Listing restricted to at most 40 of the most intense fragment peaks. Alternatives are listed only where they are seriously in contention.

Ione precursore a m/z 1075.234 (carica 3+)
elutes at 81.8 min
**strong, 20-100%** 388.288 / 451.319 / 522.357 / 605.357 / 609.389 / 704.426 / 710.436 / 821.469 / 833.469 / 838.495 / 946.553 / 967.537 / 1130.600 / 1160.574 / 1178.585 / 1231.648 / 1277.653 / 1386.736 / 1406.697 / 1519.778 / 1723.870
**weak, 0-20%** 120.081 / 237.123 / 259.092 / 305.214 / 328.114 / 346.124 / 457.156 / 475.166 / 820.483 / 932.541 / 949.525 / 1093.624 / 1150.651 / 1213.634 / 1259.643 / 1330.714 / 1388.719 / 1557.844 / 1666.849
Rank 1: ESEEVGDK(tmtpro)VELFGLGVTYEQTSAK(tmtpro), almost certain, 99%
Intensity explained: 85%
Cleavages seen: 17 of 23
Ion assignments: 120.08 = immonium F; 259.09 = EE internal; 305.21 = tag ion; 328.11 = b(3)-H2O; 346.12 = b(3); 451.32 = y(1); 457.16 = b(4)-H2O; 475.17 = b(4); 522.36 = y(2); 605.36 = GDK(tmtpro) internal; 609.39 = y(3); 704.43 = VGDK(tmtpro) internal; 710.44 = y(4); 820.48 = y(5)-H2O; 821.47 = y(5)-NH3; 838.50 = y(5); 949.53 = y(6)-H2O; 967.54 = y(6); 1130.60 = y(7); 1160.57 = b(8)-H2O; 1178.59 = b(8); 1213.63 = y(8)-H2O; 1231.65 = y(8); 1259.64 = b(9)-H2O; 1277.65 = b(9); 1330.71 = y(9); 1406.70 = b(10); 1519.78 = b(11); 1557.84 = y(12); 1666.85 = b(12); 1723.87 = b(13)

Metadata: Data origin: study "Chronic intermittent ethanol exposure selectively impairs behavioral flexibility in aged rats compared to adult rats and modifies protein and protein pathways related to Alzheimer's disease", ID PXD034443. The sample was obtained from Rattus norvegicus. Conditions of this sample: material: hippocampus; time: young adult (8 weeks old at start); tmt mix: ethanol gavage and water gavage rats; fraction: 20. enzyme=trypsin. Spectra from Q Exactive HF.